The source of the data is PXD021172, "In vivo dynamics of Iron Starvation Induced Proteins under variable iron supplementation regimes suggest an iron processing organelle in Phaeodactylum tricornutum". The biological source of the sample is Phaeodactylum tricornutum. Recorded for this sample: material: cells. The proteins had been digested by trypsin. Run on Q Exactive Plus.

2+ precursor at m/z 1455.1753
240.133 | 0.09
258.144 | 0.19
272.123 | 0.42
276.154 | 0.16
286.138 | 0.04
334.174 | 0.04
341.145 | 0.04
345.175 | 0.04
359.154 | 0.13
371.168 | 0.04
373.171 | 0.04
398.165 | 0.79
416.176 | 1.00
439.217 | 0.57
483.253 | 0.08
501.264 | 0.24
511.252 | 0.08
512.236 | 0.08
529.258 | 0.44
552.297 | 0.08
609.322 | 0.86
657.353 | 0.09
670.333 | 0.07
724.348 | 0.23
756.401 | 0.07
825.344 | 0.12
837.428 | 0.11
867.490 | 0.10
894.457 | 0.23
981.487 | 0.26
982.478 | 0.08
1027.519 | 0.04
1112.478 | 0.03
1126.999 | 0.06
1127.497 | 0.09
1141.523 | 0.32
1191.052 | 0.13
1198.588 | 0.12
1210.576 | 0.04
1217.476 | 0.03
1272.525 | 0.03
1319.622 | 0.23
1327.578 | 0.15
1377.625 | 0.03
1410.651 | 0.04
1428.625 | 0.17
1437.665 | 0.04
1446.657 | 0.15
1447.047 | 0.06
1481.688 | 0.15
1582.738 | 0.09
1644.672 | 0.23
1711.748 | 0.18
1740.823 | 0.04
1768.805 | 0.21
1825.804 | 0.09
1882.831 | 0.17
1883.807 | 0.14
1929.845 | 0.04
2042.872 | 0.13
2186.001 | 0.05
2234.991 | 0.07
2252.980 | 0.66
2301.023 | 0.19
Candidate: (cam)-VDSGLKPLC(cam)GGGPGETWC(cam)SGLDGLYEK
Confidence: more likely than not
Other contenders: VD(cam)SGLKPLC(cam)GGGPGETWC(cam)SGLDGLYEK [less likely]
Positional isomers that this scan does not fully resolve.
Measured neutral mass: 2908.336 Da
Marked peaks for the leading candidate:
ion	m/z
y2	276.154
y3	439.217
y4	552.297
y5	609.322
y6	724.348
y7	837.428
y8	894.457
y9	981.487
y10	1141.523
y11	1327.578
y12	1428.625
y15	1711.748
y17	1825.804
y18	1882.831
y19	2042.872
y21	2252.980
y21^2	1126.999
y22^2	1191.052
y25^2	1319.622
b2	272.123
b3	359.154
b4	416.176
b5	529.258
b6	657.353
b8	867.490
b9	1027.519
b12	1198.588
b15	1481.688
b16	1582.738
b17	1768.805
b21	2186.001
b22	2301.023
y2-18	258.144
y12-18	1410.651
y21-18	2234.991
b3-18	341.145
b4-18	398.165
b5-18	511.252
a5	501.264
a17	1740.823
parent-17^2	1446.657
internal-GLD	286.138
internal-GLY	334.174
internal-DSGL	373.171
y21^2 M+1	1127.497